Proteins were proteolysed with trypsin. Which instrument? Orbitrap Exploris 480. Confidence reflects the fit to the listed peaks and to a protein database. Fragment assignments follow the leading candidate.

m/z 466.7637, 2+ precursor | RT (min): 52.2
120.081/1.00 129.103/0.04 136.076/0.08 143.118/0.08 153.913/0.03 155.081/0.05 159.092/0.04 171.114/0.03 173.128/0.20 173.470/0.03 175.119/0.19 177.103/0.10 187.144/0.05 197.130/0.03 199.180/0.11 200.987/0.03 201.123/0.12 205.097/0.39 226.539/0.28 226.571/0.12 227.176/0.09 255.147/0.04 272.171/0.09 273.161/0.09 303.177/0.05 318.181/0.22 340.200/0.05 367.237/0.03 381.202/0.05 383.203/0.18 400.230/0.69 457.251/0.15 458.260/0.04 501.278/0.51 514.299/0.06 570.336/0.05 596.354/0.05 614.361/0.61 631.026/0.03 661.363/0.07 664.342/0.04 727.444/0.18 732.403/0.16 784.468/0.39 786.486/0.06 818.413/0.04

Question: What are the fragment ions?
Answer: 120.081 [F immonium], 173.128 [a2], 175.119 [y1], 201.123 [b2], 255.147 [y2-17], 272.171 [y2], 383.203 [y3-18], 514.299 [y4], 732.403 [y6]

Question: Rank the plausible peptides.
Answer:
1) SLAFIEPR (high)
Probable second peptide in the scan: FGLLTPGAR/2 at m/z 466.27, with 205.097 [b2], 303.177 [y3], 318.181 [b3], 400.230 [y4], 501.278 [y5], 614.361 [y6], 727.444 [y7], 784.468 [y8]